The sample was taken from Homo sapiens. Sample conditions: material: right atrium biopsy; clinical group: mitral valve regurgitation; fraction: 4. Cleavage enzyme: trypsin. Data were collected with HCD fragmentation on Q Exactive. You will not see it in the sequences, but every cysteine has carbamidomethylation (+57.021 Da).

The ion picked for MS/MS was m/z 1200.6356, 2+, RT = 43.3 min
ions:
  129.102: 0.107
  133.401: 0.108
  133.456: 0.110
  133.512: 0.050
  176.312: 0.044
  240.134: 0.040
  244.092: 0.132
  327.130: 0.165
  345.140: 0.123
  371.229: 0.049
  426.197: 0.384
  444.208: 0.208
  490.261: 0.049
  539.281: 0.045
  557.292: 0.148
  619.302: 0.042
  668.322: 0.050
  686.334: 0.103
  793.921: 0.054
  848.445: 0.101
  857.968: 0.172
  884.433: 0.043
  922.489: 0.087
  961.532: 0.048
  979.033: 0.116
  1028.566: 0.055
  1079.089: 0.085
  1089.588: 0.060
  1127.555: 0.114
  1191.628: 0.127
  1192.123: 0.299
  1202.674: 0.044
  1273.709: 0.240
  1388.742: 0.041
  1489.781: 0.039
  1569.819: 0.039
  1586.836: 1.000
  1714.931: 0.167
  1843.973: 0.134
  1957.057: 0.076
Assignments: 490.261 is y4, 619.302 is y5 +E, 848.445 is y7 +TK, 961.532 is y8 +I, 1089.588 is y9 +Q, 1202.674 is y10 +L, 1273.709 is y11 +A, 1388.742 is y12 +D, 1489.781 is y13 +T, 1586.836 is y14 +P, 793.921 is y14^2+, 1714.931 is y15 +K, 857.968 is y15^2+, 1843.973 is y16 +E, 922.489 is y16^2+, 1957.057 is y17 +I, 979.033 is y17^2+, 1028.566 is y18^2+ +V, 1079.089 is y19^2+ +T, 244.092 is b2 +NE, 345.140 is b3 +T, 444.208 is b4 +V, 557.292 is b5 +I, 686.334 is b6 +E, 1127.555 is b10, 1569.819 is y14-NH3, 327.130 is b3-H2O, 426.197 is b4-H2O, 539.281 is b5-H2O, 668.322 is b6-H2O, 1191.628 is precursor-H2O^2+, 1192.123 is precursor-NH3^2+, 371.229 is int. IEK
Candidate sequences:
1) NETVIEKPTDALQITKEEVSR (firm)
Mods: none; Molecular formula: C102H174N28O38; Bonds covered: 15 of 20; Source protein: Titin (TTN, Q8WZ42); Species: Homo sapiens; Residues the ladder does not order: N1-E2, T15-K16, E18-R21